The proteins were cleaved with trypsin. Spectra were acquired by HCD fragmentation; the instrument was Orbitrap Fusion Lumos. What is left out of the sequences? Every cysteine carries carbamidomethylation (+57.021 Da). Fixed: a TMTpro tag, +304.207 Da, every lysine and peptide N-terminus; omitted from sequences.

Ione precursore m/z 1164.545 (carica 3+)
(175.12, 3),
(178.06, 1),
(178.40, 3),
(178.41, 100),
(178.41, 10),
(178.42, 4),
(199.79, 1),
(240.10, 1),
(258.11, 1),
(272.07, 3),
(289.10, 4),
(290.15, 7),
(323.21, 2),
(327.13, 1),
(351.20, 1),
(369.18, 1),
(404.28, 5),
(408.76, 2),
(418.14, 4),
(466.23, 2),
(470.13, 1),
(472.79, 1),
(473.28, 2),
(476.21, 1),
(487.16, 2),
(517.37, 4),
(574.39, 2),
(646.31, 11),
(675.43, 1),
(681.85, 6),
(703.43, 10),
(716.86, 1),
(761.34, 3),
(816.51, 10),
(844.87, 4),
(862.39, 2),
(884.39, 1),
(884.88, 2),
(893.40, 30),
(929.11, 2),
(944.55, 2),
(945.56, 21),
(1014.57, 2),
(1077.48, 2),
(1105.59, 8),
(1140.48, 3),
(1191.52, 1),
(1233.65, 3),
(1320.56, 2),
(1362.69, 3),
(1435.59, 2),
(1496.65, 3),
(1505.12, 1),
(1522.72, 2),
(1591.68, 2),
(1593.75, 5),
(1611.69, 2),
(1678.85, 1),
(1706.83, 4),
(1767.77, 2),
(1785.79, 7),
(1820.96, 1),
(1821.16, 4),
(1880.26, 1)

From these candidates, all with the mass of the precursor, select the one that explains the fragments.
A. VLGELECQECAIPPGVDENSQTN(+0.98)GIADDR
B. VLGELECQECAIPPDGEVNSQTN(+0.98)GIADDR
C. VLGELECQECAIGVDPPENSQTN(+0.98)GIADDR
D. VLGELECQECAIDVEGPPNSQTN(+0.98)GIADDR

A (VLGELECQECAIPPGVDENSQTN(+0.98)GIADDR).

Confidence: almost certain
Assignments: 175.12 -> y1+, 290.15 -> y2+, 476.21 -> y4+, 646.31 -> y6+, 761.34 -> y7+, 862.39 -> y8+, 1077.48 -> y10+, 1191.52 -> y11+, 1320.56 -> y12+, 1435.59 -> y13+, 1591.68 -> y15+, 844.87 -> y16++, 1785.79 -> y17+, 893.40 -> y17++, 404.28 -> b1+, 517.37 -> b2+, 574.39 -> b3+, 703.43 -> b4+, 816.51 -> b5+, 945.56 -> b6+, 1105.59 -> b7+, 1233.65 -> b8+, 1362.69 -> b9+, 1522.72 -> b10+, 1593.75 -> b11+, 1706.83 -> b12+, 1767.77 -> y17-H2O+, 884.39 -> y17-H2O++, 884.88 -> y17-NH3++, 675.43 -> a4+, 1678.85 -> a12+, 240.10 -> int. QE-H2O, 258.11 -> int. QE, 289.10 -> int. CQ, 351.20 -> int. PPGV, 369.18 -> int. PGVD, 418.14 -> int. ECQ, 466.23 -> int. PPGVD